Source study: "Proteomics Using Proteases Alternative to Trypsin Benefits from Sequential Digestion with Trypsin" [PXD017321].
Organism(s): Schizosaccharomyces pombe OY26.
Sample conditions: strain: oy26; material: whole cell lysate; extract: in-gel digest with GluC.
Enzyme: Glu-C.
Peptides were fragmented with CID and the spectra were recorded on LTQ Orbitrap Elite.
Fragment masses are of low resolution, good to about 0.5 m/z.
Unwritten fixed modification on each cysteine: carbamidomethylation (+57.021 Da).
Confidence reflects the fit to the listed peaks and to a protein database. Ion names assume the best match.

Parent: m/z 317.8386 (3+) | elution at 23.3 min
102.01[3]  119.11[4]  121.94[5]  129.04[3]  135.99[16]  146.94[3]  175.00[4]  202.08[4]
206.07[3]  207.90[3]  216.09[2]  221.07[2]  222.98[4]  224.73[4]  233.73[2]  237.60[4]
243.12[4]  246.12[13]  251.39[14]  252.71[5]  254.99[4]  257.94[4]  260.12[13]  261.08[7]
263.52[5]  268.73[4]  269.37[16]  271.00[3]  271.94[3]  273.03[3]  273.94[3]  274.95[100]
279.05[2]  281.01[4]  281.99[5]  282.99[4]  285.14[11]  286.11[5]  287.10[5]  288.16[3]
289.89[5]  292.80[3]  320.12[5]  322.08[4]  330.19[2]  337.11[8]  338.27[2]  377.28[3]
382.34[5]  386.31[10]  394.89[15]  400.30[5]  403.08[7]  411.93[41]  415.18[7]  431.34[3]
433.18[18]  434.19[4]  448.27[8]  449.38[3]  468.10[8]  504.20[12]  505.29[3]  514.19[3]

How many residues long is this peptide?
7 residues in total.

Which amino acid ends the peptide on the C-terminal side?
E (glutamate).

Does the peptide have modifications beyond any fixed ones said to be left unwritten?
Negative.

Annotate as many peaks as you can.
433.18 y3, 504.20 y4, 394.89 y6^2, 320.12 b2, 448.27 b3, 260.12 b4^2, 251.39 b4-H2O^2, 135.99 imm Y, 434.19 y3 M+1, 449.38 b3 M+1, 505.29 y4 M+1

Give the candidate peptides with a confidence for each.
1. YRKAERE, probability 99%